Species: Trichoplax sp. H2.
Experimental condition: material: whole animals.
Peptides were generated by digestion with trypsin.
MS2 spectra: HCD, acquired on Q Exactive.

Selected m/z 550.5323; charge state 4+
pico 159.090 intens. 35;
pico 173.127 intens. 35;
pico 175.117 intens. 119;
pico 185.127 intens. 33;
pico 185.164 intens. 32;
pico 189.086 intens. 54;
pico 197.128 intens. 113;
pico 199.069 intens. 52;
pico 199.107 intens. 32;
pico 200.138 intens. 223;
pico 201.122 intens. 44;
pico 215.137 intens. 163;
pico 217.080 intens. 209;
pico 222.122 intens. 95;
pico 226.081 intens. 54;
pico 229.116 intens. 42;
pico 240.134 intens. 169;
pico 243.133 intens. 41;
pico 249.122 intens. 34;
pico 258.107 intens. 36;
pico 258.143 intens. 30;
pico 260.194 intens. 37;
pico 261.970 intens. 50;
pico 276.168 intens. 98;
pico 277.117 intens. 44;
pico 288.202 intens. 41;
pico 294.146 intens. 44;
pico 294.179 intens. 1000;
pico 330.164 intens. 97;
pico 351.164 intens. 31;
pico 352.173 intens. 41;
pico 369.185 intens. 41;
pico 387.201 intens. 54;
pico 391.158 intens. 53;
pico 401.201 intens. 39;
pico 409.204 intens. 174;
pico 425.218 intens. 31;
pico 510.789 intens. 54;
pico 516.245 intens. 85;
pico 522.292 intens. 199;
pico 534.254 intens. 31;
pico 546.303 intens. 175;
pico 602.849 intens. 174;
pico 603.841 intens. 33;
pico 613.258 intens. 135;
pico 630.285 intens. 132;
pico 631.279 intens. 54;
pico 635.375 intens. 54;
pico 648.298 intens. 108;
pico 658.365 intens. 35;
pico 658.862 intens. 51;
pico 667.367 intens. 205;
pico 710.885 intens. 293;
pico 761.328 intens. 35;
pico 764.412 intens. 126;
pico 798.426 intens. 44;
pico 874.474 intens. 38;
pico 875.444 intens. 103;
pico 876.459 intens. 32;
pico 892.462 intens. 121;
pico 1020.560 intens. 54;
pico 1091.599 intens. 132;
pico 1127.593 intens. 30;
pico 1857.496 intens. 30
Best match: EKFENMSEIAKQELLDFK (confident)
Theoretical neutral mass: 2198.0929 Da | Mass error: +3.3 ppm | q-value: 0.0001 | Protein match: PX domain-containing protein (TRIADDRAFT_57104, B3S0M6) | Stretches of unproven order: E1-K2, F3-E4, F17-K18
Peak assignments: [(185.13, "internal IA"), (189.09, "internal SE-CO"), (199.07, "internal SE-H2O"), (200.14, "internal AK"), (201.12, "internal LD-CO"), (215.14, "internal EI-CO"), (217.08, "internal SE"), (229.12, "internal LD"), (240.13, "b2-H2O"), (243.13, "internal EI"), (249.12, "internal FE-CO"), (258.11, "internal QE"), (258.14, "b2"), (276.17, "y2-H2O"), (277.12, "internal FE"), (294.18, "y2"), (330.16, "internal SEI"), (387.20, "b3-H2O"), (391.16, "internal FEN"), (401.20, "internal SEIA"), (409.20, "y3"), (510.79, "y8++"), (516.25, "b4-H2O"), (522.29, "y4"), (534.25, "b4"), (546.30, "y9++"), (602.85, "y10++"), (630.29, "b5-H2O"), (631.28, "b5-NH3"), (635.38, "y5"), (648.30, "b5"), (658.37, "y11-H2O++"), (658.86, "y11-NH3++"), (667.37, "y11++"), (710.89, "y12++"), (761.33, "b6-H2O"), (764.41, "y6"), (874.47, "y7-H2O"), (875.44, "y7-NH3"), (892.46, "y7"), (1020.56, "y8"), (1091.60, "y9")]